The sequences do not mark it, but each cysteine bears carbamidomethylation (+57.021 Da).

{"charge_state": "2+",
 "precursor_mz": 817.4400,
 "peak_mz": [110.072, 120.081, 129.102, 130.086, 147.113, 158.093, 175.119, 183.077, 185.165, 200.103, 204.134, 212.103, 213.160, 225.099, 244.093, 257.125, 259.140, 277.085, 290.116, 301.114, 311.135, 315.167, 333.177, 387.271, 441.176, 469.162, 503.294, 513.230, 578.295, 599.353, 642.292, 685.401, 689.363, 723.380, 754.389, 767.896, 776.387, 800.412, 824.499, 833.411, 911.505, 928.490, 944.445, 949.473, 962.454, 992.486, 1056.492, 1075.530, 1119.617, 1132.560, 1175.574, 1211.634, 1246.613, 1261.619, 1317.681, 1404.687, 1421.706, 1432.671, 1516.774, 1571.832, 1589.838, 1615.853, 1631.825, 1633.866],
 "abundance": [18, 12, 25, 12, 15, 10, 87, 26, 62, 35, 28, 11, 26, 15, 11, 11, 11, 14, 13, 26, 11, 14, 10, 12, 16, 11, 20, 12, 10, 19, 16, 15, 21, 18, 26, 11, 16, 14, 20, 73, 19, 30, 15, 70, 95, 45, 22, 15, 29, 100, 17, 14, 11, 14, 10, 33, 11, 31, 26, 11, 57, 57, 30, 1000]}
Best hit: VIGTASRPETQAFTR
ID confidence: probable
Lower-ranked matches: n/a
PTMs: none
Chemical formula: C70H116N22O23
Precursor mass error: +4.3 ppm
Explained intensity: 56%
Precursor neutral mass: 1632.865 Da
Fragment annotation: 120.08 immonium F, 158.09 y1-17, 175.12 y1, 185.17 a2, 213.16 b2, 259.14 y2-17, 685.40 b7, 723.38 y6, 767.90 y14^2, 911.51 b9, 949.47 y8, 1175.57 y10-17, 1211.63 b12, 1246.61 y11-17, 1404.69 y13-17, 1421.71 y13, 1516.77 y14-18, 1633.87 p

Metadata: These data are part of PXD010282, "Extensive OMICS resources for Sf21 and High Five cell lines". Species in the dataset: Spodoptera frugiperda and Trichoplusia ni. Sample conditions: strain: Sf21; material: cells; extract: tryptic peptides, high pH reversed-phase prefractionated; method: MaxQuant Andromeda peak list, HCD FTMS. Proteins were subjected to digestion with trypsin. Fragment peaks have been charge-reduced to 1+ wherever their charge could be determined.